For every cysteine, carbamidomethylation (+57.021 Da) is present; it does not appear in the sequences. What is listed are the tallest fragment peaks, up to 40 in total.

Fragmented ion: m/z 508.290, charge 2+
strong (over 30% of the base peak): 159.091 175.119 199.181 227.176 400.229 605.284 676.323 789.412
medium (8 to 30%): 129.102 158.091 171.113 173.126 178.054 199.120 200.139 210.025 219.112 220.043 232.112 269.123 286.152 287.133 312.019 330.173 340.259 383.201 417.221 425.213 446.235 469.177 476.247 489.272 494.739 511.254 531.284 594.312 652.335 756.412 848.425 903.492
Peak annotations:
- 175.12: y1 +R
- 476.25: y4 +EAT
- 605.28: y5 +E
- 676.32: y6 +A
- 789.41: y7 +L
- 227.18: b2 +LL
- 340.26: b3 +L
- 158.09: y1-17
- 330.17: y3-17
- 199.18: a2
Rank 1: LLLAEEATR, almost certain
Elemental formula: C44H78N12O15
Monoisotopic mass: 1014.5710 Da
Share of listed intensity explained: 46%
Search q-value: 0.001
Precursor neutral mass: 1014.565 Da

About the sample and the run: The sample derives from Chlamydomonas reinhardtii. Experimental condition: strain: CC-503 cw92 mt+; material: cells; extract: nuclear proteins; medium: TAP medium; time: 24 h. Digested with trypsin. The measurements were made on maXis.